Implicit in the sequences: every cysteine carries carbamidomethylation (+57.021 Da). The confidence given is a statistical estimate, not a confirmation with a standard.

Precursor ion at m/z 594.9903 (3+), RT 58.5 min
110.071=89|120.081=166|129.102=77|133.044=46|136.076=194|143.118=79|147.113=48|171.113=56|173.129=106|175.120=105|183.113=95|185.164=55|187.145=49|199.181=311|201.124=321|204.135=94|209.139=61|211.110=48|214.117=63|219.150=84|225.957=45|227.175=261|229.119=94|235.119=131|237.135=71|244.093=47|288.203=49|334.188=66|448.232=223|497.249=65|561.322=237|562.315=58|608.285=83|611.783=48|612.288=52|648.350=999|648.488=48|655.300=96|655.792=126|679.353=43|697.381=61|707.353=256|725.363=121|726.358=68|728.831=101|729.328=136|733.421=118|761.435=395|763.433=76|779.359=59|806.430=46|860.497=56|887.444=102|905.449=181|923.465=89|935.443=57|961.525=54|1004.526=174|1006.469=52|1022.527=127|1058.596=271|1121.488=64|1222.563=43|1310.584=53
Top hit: EVYPHVPTVISICLR [0.99]
PTMs: only the fixed ones; Theoretical neutral mass: 1781.9498 Da; Share of listed intensity explained: 59%; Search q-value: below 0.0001; Order not fixed by the main ion series: E1-V2, Y3-V6, P7-T8
Identified fragments: 175.120: y1, 288.203: y2, 448.232: y3, 561.322: y4, 648.350: y5, 761.435: y6, 860.497: y7, 1058.596: y9, 229.119: b2, 725.363: b6, 923.465: b8, 1022.527: b9, 211.110: b2-H2O, 608.285: b5-H2O, 707.353: b6-H2O, 905.449: b8-H2O, 1004.526: b9-H2O, 201.124: a2, 209.139: internal HV-CO, 235.119: internal PH, 237.135: internal HV, 334.188: internal PHV, 497.249: internal VYPH, 110.071: immonium H, 133.044: immonium C(cam), 136.076: immonium Y

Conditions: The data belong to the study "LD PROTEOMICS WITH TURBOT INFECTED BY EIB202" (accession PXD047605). Organism(s): Scophthalmus maximus. The sample: material: liver lipid droplets; time: 48 hours post-injection; treatment: PBS injection (control). The sample was digested using trypsin. MS2 spectra: HCD, acquired on Q Exactive HF.